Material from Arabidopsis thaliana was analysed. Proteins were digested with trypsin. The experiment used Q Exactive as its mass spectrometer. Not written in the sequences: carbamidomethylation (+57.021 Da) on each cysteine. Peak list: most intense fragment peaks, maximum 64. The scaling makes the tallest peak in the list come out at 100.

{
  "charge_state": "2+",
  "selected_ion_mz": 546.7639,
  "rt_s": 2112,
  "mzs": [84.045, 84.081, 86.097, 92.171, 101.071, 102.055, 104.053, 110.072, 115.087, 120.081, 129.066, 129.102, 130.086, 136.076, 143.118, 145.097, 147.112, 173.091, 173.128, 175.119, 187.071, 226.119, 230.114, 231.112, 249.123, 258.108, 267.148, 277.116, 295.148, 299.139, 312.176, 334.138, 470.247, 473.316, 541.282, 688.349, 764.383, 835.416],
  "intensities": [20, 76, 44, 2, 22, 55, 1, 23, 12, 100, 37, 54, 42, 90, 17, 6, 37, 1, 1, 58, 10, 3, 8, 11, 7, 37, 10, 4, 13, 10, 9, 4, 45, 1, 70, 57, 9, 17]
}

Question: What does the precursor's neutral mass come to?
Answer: 1091.513 Da, the result of (m/z minus 1.00728) times 2.

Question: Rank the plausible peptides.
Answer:
* AGEFFASAHR | confident

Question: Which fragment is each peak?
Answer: 84.045 E-H2O immonium, 101.071 a2, 102.055 E immonium, 110.072 H immonium, 120.081 F immonium, 129.066 b2, 175.119 y1, 187.071 GE internal, 230.114 a3, 249.123 EF-CO internal, 258.108 b3, 277.116 EF internal, 295.148 y2-NH3, 312.176 y2, 334.138 GEF internal, 470.247 y4, 541.282 y5, 688.349 y6, 835.416 y7

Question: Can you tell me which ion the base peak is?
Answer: Identity of m/z 120.081: F immonium - the immonium ion of phenylalanine.

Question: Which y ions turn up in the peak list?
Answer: y1, y2, y4, y5, y6 and y7.

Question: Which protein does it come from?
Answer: V-type proton ATPase subunit a2 (VHA-a2, Q9SJT7), residues 145 to 154.

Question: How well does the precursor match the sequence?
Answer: The deviation from the calculated m/z of 546.7647 is -1.5 ppm.